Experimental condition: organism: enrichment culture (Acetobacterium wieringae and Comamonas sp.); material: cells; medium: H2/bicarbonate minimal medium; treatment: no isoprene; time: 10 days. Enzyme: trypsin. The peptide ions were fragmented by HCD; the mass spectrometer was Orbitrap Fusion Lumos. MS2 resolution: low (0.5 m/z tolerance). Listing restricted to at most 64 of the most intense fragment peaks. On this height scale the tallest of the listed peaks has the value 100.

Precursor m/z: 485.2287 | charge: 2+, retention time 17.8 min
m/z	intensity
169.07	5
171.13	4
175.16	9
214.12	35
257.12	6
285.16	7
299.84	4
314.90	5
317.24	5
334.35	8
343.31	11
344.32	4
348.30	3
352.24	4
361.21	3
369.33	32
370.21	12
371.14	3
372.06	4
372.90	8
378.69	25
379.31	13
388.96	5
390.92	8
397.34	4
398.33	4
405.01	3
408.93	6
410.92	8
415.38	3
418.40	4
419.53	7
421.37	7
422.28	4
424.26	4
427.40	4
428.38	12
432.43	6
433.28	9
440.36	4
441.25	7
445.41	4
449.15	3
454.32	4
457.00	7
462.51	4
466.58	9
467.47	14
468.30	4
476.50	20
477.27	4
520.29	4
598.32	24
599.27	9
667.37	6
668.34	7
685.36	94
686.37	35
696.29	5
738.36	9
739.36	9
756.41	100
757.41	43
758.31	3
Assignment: GGVASNDGHR [secure]
Formula: C37H60N16O15 | Monoisotopic mass: 968.4424 Da | Error: +0.5 ppm | Explained intensity: 66% | Bond coverage: 6 of 9 | Measured neutral mass: 968.443 Da | Stretches of unproven order: N6-D7, G8-H9
Matched peaks:
169.07	5	?
171.13	4	?
175.16	9	y1+
214.12	35	b3+
257.12	6	a4+
285.16	7	b4+
299.84	4	?
314.90	5	?
317.24	5	?
334.35	8	?
343.31	11	y6++
344.32	4	?
348.30	3	?
352.24	4	y3-NH3+
361.21	3	?
369.33	32	y3+
370.21	12	?
371.14	3	?
372.06	4	?
372.90	8	?
378.69	25	y7++
379.31	13	?
388.96	5	?
390.92	8	?
397.34	4	?
398.33	4	?
405.01	3	?
408.93	6	?
410.92	8	?
415.38	3	?
418.40	4	?
419.53	7	?
421.37	7	?
422.28	4	?
424.26	4	?
427.40	4	?
428.38	12	y8++
432.43	6	?
433.28	9	?
440.36	4	?
441.25	7	?
445.41	4	?
449.15	3	?
454.32	4	?
457.00	7	?
462.51	4	?
466.58	9	?
467.47	14	?
468.30	4	?
476.50	20	precursor-H2O++
477.27	4	?
520.29	4	?
598.32	24	y5+
599.27	9	y5+ iso1
667.37	6	y6-H2O+
668.34	7	y6-NH3+
685.36	94	y6+
686.37	35	y6+ iso1
696.29	5	?
738.36	9	y7-H2O+
739.36	9	?
756.41	100	y7+
757.41	43	y7+ iso1
758.31	3	?